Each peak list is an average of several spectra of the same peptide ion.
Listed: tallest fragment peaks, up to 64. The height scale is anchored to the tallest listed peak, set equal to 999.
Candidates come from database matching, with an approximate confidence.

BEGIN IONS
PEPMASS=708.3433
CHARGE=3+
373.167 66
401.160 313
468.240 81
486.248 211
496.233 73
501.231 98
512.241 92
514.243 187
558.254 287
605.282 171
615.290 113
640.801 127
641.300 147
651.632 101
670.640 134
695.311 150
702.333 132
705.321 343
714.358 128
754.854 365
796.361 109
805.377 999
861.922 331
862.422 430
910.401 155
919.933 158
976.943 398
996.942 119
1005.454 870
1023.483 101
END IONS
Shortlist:
#1 LGN[+0.9840]DITVEAWLNTHGPNDR (99%)
Modified residues: deamidation on N3; Chemical formula: C91H139N27O32; Theoretical neutral mass: 2122.0079 Da; Bonds covered: 14 of 18
Peaks accounted for:
mz,ion
805.377,y14++
1005.454,y18++
862.422,y15++ iso1
976.943,y17++
754.854,y13++
705.321,y12++
861.922,y15++
401.160,b4
558.254,y5
486.248,a5
514.243,b5
605.282,y10++
910.401,y8
695.311,y6
641.300,y11++ iso1
670.640,y18+++
702.333,prec-H2O+++
714.358,b7
640.801,y11++
996.942,y18-NH3++
615.290,b6
796.361,y7
1023.483,y9
651.632,y17+++
501.231,y4
512.241,y9++
496.233,b5-H2O
373.167,a4

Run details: The sample material stems from Zea mays. Ion dissociation was performed by CID.